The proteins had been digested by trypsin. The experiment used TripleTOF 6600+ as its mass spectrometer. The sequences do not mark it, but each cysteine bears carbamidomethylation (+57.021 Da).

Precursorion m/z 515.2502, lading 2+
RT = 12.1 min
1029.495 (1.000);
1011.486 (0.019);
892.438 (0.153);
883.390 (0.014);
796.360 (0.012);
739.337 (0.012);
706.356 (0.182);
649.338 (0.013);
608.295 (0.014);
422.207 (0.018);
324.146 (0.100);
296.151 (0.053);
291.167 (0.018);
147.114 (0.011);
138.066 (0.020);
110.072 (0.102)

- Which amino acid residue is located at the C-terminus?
  Lysine [K].

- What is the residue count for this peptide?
  10 residues.

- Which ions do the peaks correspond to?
  147.114 (y1); 291.167 (y3); 422.207 (y4); 649.338 (y7); 706.356 (y8); 892.438 (y9); 324.146 (b2); 608.295 (b6); 739.337 (b7); 796.360 (b8); 883.390 (b9); 296.151 (a2); 1029.495 (precursor); 110.072 (imm H)

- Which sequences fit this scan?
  {"HWGGGIMGSK": "confident, 99%"}

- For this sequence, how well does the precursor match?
  We calculate m/z 515.2504, so the error is -0.3 ppm.

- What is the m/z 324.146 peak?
  The ion observed at m/z 324.146 is b2. It represents the first 2 residues (HW), charge 1+.

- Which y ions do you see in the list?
  y1, y3, y4, y7, y8 and y9.

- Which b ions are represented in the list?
  b2, b6, b7, b8 and b9.